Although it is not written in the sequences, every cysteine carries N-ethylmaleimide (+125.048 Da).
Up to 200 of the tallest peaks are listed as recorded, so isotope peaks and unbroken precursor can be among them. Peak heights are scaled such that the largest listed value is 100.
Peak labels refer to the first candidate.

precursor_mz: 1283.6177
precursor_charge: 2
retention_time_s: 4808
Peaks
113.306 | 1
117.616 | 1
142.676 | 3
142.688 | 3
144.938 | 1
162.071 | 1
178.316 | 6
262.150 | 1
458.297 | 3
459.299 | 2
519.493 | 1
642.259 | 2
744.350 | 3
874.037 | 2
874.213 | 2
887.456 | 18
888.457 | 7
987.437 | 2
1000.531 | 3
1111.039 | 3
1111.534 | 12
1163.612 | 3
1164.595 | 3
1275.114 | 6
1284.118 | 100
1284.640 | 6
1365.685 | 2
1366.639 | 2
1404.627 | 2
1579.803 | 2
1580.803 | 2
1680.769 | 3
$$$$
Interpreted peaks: y2 262.150, b7 744.350, y8 887.456, y8 isotope 888.457, b10 987.437, y9 1000.531, y21^2+ 1111.039, y10 1163.612, precursor-NH3^2+ 1275.114, y12 1365.685, y14 1579.803, y14 isotope 1580.803
Assignment: FPTPSVDGADTLSDYIPQSAEISR, probability 90%
Molecular formula: C112H172N28O41
Calculated mass: 2565.2235 Da
Precursor mass error: -1.0 ppm
Explained intensity: 25%
Bond coverage: 8 of 23
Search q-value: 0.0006
Measured neutral mass: 2565.221 Da
Residues whose order the peaks leave open: F1-T3, P4-D7, G8-D10, T11-L12, S13-D14, P17-I22, S23-R24

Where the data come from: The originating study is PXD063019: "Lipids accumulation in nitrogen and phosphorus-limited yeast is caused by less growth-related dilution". The study covers Yarrowia lipolytica and Rhodotorula toruloides. The protein sample was treated with trypsin for digestion. For these spectra the fragmentation method was HCD.